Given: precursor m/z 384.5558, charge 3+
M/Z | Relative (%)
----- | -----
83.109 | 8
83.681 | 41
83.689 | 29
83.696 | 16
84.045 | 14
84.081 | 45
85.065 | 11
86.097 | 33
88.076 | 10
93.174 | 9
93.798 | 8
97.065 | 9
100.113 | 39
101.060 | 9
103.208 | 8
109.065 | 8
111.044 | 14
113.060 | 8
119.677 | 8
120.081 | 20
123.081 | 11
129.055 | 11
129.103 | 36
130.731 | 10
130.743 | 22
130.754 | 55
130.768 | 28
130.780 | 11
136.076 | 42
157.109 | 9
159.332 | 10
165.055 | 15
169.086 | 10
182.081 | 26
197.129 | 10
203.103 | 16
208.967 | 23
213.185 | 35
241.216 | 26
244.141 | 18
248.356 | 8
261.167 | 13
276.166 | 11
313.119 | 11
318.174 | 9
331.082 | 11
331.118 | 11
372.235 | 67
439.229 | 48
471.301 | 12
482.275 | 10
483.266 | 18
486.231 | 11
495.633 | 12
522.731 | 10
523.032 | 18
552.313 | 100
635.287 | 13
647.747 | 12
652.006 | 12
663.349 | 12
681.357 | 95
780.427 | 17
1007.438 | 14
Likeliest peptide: RSKVELTRY
Confidence: secure
Other possibilities: none
Chemical formula: C50H86N16O15; Theoretical neutral mass: 1150.6459 Da; Precursor mass error: -0.2 ppm; Share of listed intensity explained: 40%; Backbone bonds with an ion: 6 of 8; From protein: Methyl-CpG-binding domain protein 1 (MBD1, Q9UIS9); Protein positions: 44-52; Organism: Homo sapiens; Residues the ladder does not order: R1-S2, T7-R8
Peak assignments:
y1	182.081
y3	439.229
y4	552.313
y5	681.357
y6	780.427
b2	244.141
b3	372.235
b4	471.301
y5-H2O	663.349
Imm-E-H2O	84.045
Imm-K-NH3	84.081
Imm-L/I	86.097
Imm-Y	136.076

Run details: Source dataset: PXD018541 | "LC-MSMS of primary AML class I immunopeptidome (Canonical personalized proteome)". The sample was taken from Homo sapiens. Experimental condition: material: leukemic blasts; clinical group: acute myeloid leukemia; extract: MHC class I peptides. The peptides were not produced by a protease digestion step. Analysis was carried out on Q Exactive HF.